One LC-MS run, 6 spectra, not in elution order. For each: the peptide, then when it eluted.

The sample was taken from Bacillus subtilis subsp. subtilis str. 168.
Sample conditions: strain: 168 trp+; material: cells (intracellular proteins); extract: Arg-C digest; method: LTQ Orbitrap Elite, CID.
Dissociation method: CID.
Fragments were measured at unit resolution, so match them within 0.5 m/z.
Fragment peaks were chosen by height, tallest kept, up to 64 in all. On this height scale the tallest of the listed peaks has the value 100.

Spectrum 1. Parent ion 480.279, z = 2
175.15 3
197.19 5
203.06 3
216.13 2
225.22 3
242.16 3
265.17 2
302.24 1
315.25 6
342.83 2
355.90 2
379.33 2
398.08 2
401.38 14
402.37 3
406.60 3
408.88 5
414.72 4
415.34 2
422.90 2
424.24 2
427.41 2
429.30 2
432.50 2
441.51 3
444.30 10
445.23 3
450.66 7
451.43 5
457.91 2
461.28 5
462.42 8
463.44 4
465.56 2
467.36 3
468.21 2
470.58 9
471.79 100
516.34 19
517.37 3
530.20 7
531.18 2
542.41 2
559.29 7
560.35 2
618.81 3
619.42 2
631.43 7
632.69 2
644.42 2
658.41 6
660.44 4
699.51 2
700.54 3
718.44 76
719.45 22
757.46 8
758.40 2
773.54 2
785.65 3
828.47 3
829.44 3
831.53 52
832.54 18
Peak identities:
mz,ion
175.15,y1 +R
401.38,y3 +II
516.34,y4 +D
631.43,y5 +D
718.44,y6 +S
831.53,y7 +I
242.16,b2 +KI
444.30,b4 +SD
559.29,b5 +D
225.22,b2-NH3
644.42,a6
757.46,a7
402.37,y3 isotope
445.23,b4 isotope
517.37,y4 isotope
560.35,b5 isotope
719.45,y6 isotope
832.54,y7 isotope
Peptide candidates:
* KISDDIIR: 99%
Recorded at 20.1 min

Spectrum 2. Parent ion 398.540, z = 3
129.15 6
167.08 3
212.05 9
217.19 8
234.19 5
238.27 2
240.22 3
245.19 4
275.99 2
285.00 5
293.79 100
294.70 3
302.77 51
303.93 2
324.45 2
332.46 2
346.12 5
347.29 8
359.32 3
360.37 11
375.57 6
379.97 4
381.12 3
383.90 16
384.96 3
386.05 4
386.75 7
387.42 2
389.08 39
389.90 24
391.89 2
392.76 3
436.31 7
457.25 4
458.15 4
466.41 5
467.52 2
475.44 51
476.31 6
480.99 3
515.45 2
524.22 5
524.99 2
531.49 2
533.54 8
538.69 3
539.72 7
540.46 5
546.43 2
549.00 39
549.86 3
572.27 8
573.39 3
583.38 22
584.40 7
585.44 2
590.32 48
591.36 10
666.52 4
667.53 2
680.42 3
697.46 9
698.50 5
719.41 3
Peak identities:
mz,ion
234.19,y2 +SK
347.29,y3 +I
302.77,y5^2+ +EK
549.00,y9^2+
245.19,b2 +PF
590.32,b5 +TED
293.79,y5-H2O^2+
572.27,b5-H2O
217.19,a2 or y2-NH3
360.37,y6^2+ or b6^2+
475.44,y4 or y8^2+
573.39,b5-H2O isotope
591.36,b5 isotope
Peptide candidates:
* PFTEDEKISK: 99%
Recorded at 16.0 min

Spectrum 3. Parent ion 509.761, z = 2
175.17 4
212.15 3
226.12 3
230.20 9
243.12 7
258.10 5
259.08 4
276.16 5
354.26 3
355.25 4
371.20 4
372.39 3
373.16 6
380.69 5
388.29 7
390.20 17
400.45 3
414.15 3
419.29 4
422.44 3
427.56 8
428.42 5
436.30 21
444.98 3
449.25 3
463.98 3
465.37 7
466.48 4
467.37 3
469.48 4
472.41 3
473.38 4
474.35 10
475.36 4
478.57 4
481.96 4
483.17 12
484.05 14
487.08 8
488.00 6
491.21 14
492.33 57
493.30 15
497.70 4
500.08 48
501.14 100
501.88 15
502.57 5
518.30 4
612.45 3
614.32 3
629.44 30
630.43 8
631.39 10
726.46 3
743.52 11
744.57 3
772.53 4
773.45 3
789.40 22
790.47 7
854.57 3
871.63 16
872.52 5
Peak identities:
mz,ion
276.16,y2 +QE
390.20,y3 +N
518.30,y4 +Q
631.39,y5 +I
789.40,y7 +GT
230.20,b2 +TK
388.29,b4 +GT
629.44,b6 +IQ
743.52,b7 +N
871.63,b8 +Q
436.30,b8^2+
373.16,y3-NH3
614.32,y5-NH3
212.15,b2-H2O
371.20,b4-NH3
612.45,b6-NH3
726.46,b7-NH3
854.57,b8-NH3
473.38,a5
501.14,parent-H2O^2+
630.43,b6 isotope
744.57,b7 isotope
790.47,y7 isotope
872.52,b8 isotope
Peptide candidates:
* TKGTIQNQE: 99%
Recorded at 7.4 min

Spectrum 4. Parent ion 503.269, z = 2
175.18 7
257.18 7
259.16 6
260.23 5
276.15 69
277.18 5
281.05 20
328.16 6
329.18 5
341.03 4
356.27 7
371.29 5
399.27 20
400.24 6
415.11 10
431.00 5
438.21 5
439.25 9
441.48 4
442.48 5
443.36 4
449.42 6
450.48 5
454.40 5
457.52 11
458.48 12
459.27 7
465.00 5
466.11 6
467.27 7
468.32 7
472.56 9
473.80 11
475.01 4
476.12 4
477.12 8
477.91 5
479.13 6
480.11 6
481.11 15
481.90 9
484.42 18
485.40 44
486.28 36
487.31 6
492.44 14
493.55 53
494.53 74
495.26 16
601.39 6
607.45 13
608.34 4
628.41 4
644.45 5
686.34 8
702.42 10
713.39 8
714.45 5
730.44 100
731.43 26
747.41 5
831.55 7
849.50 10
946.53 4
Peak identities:
mz,ion
175.18,y1 +R
276.15,y2 +T
607.45,y5 +TTE
849.50,y7 +IE
399.27,b3 +RIE
601.39,b5 +TT
730.44,b6 +E
259.16,y2-NH3
713.39,b6-NH3
371.29,a3
702.42,a6
494.53,parent-H2O^2+
400.24,b3 isotope
608.34,y5 isotope
731.43,b6 isotope
Peptide candidates:
* RIETTETR: 95%
Recorded at 8.3 min

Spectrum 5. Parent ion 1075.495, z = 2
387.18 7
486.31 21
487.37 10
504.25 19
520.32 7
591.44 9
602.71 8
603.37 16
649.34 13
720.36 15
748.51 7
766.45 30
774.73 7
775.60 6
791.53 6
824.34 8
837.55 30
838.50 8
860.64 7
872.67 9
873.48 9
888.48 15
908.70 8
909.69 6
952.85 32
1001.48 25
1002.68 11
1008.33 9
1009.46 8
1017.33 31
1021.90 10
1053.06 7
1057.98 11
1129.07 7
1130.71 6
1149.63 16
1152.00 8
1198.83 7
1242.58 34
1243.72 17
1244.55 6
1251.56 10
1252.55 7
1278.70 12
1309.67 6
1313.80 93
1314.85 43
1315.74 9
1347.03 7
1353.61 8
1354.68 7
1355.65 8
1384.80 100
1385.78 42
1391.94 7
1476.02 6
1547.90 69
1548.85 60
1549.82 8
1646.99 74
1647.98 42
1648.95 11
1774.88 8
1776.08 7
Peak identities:
mz,ion
504.25,y4
603.37,y5 +V
766.45,y6 +Y
837.55,y7 +A
908.70,y8 +A
1149.63,y10 +KL
1278.70,y11 +E
1391.94,y12 +L
860.64,y15^2+ +QEA
872.67,b8
1001.48,b9 +E
1242.58,b11 +KL
1313.80,b12 +A
1384.80,b13 +A
1547.90,b14 +Y
1646.99,b15 +V
1774.88,b16 +Q
952.85,b17^2+ +E
1017.33,b18^2+ +E
486.31,y4-H2O
748.51,y6-H2O
838.50,y7 isotope
1002.68,b9 isotope
1243.72,b11 isotope
1314.85,b12 isotope
1385.78,b13 isotope
1548.85,b14 isotope
1647.98,b15 isotope
1776.08,b16 isotope
Peptide candidates:
* GEDEQEALEKLAAYVQEEV: 99%
Recorded at 64.5 min

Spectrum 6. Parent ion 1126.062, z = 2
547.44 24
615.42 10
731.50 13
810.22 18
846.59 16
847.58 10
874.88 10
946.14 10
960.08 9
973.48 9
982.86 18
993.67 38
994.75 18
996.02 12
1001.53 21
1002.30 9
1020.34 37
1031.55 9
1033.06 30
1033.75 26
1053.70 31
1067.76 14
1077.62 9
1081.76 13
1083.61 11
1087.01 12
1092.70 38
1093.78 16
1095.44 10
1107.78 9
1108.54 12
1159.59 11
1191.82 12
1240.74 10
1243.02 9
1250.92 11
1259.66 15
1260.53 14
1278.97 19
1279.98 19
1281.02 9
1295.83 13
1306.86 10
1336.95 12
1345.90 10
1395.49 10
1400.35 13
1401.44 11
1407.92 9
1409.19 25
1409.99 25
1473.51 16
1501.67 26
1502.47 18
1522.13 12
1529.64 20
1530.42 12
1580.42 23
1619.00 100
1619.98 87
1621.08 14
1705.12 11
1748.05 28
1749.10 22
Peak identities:
mz,ion
547.44,y4
731.50,y6 +AI
846.59,y7 +D
993.67,y8 +F
1092.70,y9 +V
1191.82,y10 +V
1407.92,y12 +ES
1619.00,y14 +PN
810.22,y14^2+
1748.05,y15 +E
973.48,b9
1159.59,b11 +SV
1705.12,b16
615.42,b6-H2O
1240.74,b12-H2O
847.58,y7 isotope
994.75,y8 isotope
1093.78,y9 isotope
1619.98,y14 isotope
1749.10,y15 isotope
Peptide candidates:
* SVFGIEPNESVVFDAILMQR: 99%
Recorded at 64.8 min